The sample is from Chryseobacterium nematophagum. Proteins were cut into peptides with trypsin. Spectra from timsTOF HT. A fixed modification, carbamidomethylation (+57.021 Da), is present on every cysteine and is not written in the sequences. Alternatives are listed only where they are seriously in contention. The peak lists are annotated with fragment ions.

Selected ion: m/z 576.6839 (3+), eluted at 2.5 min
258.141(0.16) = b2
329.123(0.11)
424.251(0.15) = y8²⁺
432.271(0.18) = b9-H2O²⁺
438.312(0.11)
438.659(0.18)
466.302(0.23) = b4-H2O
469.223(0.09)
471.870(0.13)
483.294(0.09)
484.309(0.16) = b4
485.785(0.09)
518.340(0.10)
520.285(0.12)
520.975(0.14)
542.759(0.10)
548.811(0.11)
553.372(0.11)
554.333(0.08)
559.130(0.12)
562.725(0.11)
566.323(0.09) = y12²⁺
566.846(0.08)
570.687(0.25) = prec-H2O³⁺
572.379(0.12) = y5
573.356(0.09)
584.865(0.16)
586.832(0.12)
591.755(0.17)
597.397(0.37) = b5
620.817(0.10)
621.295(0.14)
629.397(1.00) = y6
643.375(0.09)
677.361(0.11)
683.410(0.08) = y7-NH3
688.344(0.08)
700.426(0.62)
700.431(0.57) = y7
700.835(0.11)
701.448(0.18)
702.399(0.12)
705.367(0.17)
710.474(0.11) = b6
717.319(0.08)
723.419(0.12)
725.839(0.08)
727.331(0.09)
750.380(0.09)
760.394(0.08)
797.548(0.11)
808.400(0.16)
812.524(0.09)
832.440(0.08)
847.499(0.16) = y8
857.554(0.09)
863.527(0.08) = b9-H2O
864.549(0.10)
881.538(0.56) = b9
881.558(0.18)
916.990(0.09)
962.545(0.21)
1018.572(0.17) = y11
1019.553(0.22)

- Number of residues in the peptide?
  17 amino acid residues.

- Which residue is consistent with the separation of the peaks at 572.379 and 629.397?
  That is a gap of 57.018, so it matches glycine (G) (residue mass 57.021).

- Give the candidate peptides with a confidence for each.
  EKIIIIGGGFAGLQLAK
ID confidence: 0.99

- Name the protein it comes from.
  NADH:ubiquinone reductase (non-electrogenic) (D1631_16360, A0A3M7TM97), residues 5 to 21; the same sequence is also encoded elsewhere (other genes: 1).

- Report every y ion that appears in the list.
  y5, y6, y7, y8, y11 and y12.